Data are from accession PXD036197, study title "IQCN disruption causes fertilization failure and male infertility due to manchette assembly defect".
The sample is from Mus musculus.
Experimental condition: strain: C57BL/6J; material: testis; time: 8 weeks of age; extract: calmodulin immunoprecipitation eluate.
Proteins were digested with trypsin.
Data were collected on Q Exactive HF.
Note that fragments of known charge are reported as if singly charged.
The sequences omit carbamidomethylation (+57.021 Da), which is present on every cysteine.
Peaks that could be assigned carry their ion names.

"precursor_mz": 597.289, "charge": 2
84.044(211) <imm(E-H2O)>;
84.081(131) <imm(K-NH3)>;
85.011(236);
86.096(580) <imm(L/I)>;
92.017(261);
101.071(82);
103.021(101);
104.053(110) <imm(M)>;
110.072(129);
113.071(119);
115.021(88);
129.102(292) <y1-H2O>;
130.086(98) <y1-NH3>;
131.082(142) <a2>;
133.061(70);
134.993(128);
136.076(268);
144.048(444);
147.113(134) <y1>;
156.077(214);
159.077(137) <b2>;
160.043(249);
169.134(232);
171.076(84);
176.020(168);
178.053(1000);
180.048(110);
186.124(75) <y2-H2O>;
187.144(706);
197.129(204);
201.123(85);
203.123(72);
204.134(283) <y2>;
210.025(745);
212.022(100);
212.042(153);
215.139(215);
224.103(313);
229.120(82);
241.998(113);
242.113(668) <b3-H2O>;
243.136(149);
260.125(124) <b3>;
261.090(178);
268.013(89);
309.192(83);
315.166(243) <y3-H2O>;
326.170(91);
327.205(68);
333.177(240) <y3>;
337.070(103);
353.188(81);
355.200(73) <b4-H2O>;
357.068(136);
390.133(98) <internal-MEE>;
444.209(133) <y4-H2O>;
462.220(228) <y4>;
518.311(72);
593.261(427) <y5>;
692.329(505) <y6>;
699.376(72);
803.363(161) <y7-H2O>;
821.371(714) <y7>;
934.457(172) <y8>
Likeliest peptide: ASTIEVMEEGK
Reliability: very strong, 99%
Could also be: none found
Molecular formula: C49H84N12O20S; Calculated mass: 1192.5646 Da; Cleavages seen: 9 of 10; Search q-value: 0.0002; Protein match: Myosin-11 (Myh11, O08638); Residues: 1384-1394; Neutral mass: 1192.563 Da; Specificity: one end was not made by the enzyme; Order not shown by the fragments: A1-S2